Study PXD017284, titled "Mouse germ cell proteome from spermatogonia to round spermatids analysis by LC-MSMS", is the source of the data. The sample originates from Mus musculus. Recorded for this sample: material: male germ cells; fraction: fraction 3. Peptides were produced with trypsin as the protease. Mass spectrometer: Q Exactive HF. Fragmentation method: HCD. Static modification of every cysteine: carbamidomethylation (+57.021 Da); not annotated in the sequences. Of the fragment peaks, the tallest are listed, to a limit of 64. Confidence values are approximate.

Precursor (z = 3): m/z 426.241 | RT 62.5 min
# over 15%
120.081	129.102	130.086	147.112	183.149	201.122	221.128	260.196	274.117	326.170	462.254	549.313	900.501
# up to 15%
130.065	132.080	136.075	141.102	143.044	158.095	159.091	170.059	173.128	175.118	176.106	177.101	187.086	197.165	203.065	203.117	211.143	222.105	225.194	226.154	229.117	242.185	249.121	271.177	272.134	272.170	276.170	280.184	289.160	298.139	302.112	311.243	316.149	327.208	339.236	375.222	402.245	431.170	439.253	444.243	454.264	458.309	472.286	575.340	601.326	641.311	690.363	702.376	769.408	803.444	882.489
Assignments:
y(1)-H2O: 129.102
y(2): 260.196
a(2): 221.128
y(1): 147.112
immonium F: 120.081
y(4): 462.254
y(1)-NH3: 130.086
PID internal: 326.170
y(8): 900.501
y(6): 690.363
y(5): 575.340
KPID internal: 454.264
DLS internal: 316.149
PIDLSD internal: 641.311
y(3): 375.222
b(6): 702.376
y(2)-H2O: 242.185
b(2): 249.121
DLS-H2O internal: 298.139
y(7): 803.444
y(8)-H2O: 882.489
KPI internal: 339.236
PIDL internal: 439.253
y(4)-H2O: 444.243
Possible sequences:
  TFKPIDLSDLK	99%
Modified residues: none
Calculated mass: 1275.7075 Da
Explained intensity: 62%
Source protein: Mapk-regulated corepressor-interacting protein 1 (Mcrip1, Q3UGS4)
Order not shown by the fragments: T1-F2